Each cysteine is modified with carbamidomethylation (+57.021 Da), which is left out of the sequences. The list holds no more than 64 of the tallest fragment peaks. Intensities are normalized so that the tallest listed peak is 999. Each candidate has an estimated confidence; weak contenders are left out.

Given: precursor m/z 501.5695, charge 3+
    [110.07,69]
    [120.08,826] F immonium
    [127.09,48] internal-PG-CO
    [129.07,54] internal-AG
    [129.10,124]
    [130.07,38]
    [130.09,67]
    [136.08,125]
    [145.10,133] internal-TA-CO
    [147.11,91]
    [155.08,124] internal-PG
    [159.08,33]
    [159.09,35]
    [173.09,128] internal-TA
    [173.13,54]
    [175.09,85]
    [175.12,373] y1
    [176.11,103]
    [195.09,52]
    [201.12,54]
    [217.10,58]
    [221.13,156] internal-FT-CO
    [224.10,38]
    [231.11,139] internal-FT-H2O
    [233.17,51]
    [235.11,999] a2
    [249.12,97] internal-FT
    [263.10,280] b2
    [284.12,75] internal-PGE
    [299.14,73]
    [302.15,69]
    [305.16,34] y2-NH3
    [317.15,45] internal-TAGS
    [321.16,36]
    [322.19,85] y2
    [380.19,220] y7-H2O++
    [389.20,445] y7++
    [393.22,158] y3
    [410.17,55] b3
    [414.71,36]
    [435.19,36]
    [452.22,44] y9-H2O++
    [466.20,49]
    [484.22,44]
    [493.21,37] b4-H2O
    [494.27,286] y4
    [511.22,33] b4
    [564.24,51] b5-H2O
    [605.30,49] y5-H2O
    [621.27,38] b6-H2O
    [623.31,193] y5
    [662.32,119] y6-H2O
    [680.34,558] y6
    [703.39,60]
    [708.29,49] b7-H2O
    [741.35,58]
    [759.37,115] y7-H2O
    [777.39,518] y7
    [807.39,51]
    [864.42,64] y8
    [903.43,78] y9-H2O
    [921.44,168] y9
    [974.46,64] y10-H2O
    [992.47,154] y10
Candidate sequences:
1. DFFTAGSPGETAFR (prob. 0.99)
Chemical formula: C68H95N17O22 | Monoisotopic mass: 1501.6838 Da | Share of listed intensity explained: 82% | Neutral mass: 1501.687 Da

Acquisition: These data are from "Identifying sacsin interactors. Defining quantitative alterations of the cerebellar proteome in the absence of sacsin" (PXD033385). Species listed for the study: Homo sapiens and Mus musculus. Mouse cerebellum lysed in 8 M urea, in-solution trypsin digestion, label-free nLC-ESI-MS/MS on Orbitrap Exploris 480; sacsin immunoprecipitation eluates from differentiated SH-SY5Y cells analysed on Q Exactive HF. Sample details: strain: C57BL/6; material: cerebellum; genotype: Sacs knockout; extract: whole tissue lysate (8 M urea); method: Orbitrap Exploris 480. Cleaved with trypsin. How were the ions fragmented? By HCD.